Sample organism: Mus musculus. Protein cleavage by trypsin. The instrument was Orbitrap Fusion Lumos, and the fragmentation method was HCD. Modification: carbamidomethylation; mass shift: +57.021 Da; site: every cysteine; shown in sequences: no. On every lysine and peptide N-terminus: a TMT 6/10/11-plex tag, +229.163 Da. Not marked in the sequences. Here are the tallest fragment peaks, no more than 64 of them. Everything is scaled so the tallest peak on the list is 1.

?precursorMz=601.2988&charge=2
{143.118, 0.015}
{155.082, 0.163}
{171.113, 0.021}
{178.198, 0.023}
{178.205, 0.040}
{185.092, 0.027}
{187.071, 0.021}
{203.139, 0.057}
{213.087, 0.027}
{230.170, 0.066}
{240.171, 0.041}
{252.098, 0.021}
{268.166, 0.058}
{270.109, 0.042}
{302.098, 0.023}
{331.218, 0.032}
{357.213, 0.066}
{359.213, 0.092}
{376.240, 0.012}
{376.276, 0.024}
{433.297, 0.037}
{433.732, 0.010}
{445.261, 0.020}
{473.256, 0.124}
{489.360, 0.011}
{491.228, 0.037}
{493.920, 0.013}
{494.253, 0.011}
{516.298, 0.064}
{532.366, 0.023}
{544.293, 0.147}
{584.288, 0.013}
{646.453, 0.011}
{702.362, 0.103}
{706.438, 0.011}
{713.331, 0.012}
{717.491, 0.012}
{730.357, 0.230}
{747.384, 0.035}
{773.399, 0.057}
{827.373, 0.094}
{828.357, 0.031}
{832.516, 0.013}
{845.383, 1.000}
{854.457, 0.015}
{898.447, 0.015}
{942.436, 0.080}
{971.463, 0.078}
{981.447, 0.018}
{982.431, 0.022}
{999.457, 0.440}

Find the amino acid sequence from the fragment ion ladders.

For the precursor at m/z 601.2988 in charge state 2+, the neutral mass is 1200.583 Da.

b ions read from the N-terminal end; the starting point is a proton (1.007):
b1 359.213: +358.206 = E with the terminal +229.16
b2 473.256: +114.043 = N
b3 544.293: +71.037 = A
b 730.357: +186.064 = a gap consistent with W, or A + D, or E + G
b 845.383: +115.026 = D
b 942.436: +97.053 = P
b 999.457: +57.021 = G
Gap between the last b ion and the whole peptide (MH+, less water): 184.12 = a gap consistent with A + L/I

Reading, N- to C-terminus: ENA[gap 186.064]DPG[gap 184.12] (unresolved stretches are given as masses).

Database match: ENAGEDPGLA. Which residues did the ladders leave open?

The gap of 186.064 is GE, calculated 186.064.
The gap of 184.12 is LA, calculated 184.121.
The peptide's calculated mass is 1200.583 Da.

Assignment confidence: very high
Fragment matches: 203.139 is y2, 357.213 is y4, 359.213 is b1, 473.256 is b2, 544.293 is b3, 730.357 is b5, 845.383 is b6, 942.436 is b7, 999.457 is b8, 584.288 is b4-NH3, 713.331 is b5-NH3, 827.373 is b6-H2O, 828.357 is b6-NH3, 981.447 is b8-H2O, 982.431 is b8-NH3, 331.218 is a1, 445.261 is a2, 516.298 is a3, 702.362 is a5, 971.463 is a8, 143.118 is GL-CO internal, 155.082 is PG internal, 171.113 is GL internal, 185.092 is DP-CO internal, 187.071 is GE internal, 213.087 is DP internal, 268.166 is PGL internal, 270.109 is DPG internal, 302.098 is GED internal, 230.170 is tag ion